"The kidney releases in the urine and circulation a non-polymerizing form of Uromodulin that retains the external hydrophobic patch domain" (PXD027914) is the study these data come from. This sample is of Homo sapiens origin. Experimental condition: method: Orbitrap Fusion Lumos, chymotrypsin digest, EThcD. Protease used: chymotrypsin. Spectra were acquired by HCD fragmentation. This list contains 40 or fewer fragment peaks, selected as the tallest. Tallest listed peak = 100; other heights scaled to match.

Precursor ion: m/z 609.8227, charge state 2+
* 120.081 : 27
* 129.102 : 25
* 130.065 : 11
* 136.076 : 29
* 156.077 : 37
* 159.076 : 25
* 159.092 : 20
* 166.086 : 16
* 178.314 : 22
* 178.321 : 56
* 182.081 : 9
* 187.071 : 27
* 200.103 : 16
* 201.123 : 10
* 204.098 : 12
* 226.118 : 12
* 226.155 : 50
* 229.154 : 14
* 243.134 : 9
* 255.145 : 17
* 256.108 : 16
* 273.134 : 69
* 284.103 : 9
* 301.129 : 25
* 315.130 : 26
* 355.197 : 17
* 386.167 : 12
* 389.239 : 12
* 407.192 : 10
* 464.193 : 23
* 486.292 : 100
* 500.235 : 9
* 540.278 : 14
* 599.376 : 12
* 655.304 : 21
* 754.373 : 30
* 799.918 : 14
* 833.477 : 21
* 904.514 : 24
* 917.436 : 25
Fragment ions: y3 389.24; y4 486.29; y5 599.38; y7 833.48; y8 904.51; b2 187.07; b3 315.13; b4 386.17; y2-H2O 243.13; a2 159.08; int(PKE) 355.20; F immonium 120.08
Putative peptide: DAQASFLPKEL, 99%
Modifications: none
Explained intensity: 33%
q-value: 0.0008